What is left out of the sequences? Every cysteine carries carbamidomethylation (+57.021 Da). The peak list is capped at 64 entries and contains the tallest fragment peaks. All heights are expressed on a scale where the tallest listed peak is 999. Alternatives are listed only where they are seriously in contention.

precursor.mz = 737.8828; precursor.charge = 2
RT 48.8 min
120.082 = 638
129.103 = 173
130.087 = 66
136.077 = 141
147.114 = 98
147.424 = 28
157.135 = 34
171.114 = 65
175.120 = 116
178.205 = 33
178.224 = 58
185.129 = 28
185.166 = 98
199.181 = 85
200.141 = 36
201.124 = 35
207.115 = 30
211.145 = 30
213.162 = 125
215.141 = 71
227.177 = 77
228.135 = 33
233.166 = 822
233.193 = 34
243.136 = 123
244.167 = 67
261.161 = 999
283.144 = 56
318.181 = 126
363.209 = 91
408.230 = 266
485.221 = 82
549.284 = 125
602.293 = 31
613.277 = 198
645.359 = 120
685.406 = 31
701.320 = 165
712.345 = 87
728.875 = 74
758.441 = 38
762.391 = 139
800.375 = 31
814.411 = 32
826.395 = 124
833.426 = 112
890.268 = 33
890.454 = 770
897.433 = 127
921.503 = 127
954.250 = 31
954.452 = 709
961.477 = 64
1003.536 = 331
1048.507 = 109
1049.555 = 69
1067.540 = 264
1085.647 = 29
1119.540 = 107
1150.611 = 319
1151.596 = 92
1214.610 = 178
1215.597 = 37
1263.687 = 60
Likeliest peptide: FLFLGANVQYM[+15.9949]R
ID confidence: confident
Not ruled out: none in contention
PTMs: oxidation on M11; Calculated monoisotopic mass: 1473.7439 Da; Error: +4.9 ppm; Matched intensity: 74%; Cleavages seen: 9 of 11; Neutral mass: 1473.751 Da
Ions assigned:
ion	m/z
immonium F	120.082
immonium Y	136.077
LG internal	171.114
y1	175.120
VQ-CO internal	200.141
VQ internal	228.135
a2	233.166
b2	261.161
FLG internal	318.181
b3	408.230
y3	485.221
y4-CH4SO	549.284
y4	613.277
y5	712.345
precursor-H2O++	728.875
y6-CH4SO	762.391
y6	826.395
y7-CH4SO	833.426
y8-CH4SO	890.454
y7	897.433
y8	954.452
y9-CH4SO	1003.536
y9	1067.540
y10-CH4SO	1150.611
y10-CH4SO M+1	1151.596
y10	1214.610
y10 M+1	1215.597
y11-CH4SO	1263.687

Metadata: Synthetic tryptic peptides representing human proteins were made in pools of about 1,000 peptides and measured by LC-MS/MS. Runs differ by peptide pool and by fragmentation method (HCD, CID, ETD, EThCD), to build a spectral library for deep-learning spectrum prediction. Sample conditions: run type: standard; material: synthetic tryptic peptide pool. Mass spectrometer: Orbitrap Fusion ETD. Fragmentation method: HCD. No biological sample was used; the peptides were synthesised.